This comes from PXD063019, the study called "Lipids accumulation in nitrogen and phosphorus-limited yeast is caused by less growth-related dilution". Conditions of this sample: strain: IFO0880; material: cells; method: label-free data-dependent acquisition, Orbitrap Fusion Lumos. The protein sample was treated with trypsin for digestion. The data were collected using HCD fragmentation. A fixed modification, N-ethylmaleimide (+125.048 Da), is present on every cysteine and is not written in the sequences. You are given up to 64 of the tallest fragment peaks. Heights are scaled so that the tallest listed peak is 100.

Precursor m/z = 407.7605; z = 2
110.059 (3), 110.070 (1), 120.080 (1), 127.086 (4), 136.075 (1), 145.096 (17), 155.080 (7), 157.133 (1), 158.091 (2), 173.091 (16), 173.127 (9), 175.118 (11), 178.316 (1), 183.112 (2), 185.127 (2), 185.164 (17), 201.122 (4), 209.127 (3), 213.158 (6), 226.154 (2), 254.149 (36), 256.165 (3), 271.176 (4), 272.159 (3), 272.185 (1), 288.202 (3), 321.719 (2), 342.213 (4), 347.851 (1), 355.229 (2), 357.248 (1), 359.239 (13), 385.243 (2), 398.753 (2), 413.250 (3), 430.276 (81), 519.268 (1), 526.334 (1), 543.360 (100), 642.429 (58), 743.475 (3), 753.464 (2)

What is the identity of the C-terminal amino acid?
It is arginine (R).

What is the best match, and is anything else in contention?
ATVIAALR [99%]

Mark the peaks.
175.118 y1, 288.202 y2, 359.239 y3, 430.276 y4, 543.360 y5, 272.185 y5++, 642.429 y6, 321.719 y6++, 743.475 y7, 173.091 b2, 272.159 b3, 385.243 b4, 158.091 y1-NH3, 271.176 y2-NH3, 342.213 y3-NH3, 413.250 y4-NH3, 526.334 y5-NH3, 155.080 b2-H2O, 254.149 b3-H2O, 145.096 a2, 357.248 a4, 398.753 prec-H2O++, 157.133 internal IA-CO, 173.127 internal TV-CO, 183.112 internal TV-H2O, 185.127 internal IA, 185.164 internal VI-CO, 201.122 internal TV, 213.158 internal VI, 256.165 internal IAA

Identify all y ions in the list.
y1, y2, y3, y4, y5, y6 and y7.

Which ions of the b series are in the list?
b2, b3 and b4.

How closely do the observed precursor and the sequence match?
The expected m/z is 407.7609, making the error -1.0 ppm.